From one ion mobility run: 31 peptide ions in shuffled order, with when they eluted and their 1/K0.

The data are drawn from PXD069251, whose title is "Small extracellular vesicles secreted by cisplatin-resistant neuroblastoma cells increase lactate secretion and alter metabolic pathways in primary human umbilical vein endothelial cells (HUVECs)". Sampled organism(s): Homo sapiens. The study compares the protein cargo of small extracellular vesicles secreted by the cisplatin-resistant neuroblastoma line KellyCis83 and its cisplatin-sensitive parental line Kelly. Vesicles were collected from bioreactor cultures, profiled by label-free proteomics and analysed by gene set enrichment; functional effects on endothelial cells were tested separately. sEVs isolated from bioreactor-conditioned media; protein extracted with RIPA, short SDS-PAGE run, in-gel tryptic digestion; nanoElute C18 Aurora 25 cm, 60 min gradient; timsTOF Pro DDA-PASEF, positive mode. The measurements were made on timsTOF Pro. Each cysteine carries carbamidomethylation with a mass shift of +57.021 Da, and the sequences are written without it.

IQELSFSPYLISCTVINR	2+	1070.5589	51.0	1.239
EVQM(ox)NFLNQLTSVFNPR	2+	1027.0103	55.3	1.183
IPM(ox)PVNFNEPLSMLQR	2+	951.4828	47.2	1.128
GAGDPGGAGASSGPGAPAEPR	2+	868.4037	13.6	1.046
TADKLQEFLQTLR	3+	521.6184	42.0	0.806
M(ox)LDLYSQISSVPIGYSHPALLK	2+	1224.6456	45.8	1.333
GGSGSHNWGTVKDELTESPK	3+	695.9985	20.3	0.926
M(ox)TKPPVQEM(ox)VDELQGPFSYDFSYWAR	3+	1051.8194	49.1	1.059
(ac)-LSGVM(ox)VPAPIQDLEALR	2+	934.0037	54.5	1.120
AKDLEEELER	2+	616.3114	18.3	0.919
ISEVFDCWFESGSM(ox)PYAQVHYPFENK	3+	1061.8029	48.9	1.037
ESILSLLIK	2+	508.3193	51.5	0.847
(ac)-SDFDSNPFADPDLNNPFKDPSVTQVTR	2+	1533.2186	49.6	1.394
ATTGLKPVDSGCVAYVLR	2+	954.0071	31.2	1.162
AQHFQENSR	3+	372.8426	8.6	0.711
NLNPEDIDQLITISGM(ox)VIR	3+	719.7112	55.5	0.972
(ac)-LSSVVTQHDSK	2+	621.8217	15.2	0.951
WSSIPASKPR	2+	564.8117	13.2	0.908
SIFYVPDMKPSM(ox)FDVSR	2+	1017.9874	41.4	1.192
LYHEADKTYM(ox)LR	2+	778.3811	13.7	1.058
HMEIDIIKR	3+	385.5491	19.2	0.724
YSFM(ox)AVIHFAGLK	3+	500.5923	41.9	0.800
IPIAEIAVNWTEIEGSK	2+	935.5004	50.8	1.172
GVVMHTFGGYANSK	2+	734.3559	19.7	1.018
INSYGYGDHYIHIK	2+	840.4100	21.9	1.111
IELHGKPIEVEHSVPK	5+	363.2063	17.7	0.748
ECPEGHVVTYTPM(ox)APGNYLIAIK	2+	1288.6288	38.6	1.313
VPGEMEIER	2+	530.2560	19.6	0.862
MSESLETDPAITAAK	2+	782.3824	26.2	1.038
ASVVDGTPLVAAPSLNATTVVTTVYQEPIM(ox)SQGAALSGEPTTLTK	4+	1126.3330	52.7	1.283
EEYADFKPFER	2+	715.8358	27.1	0.992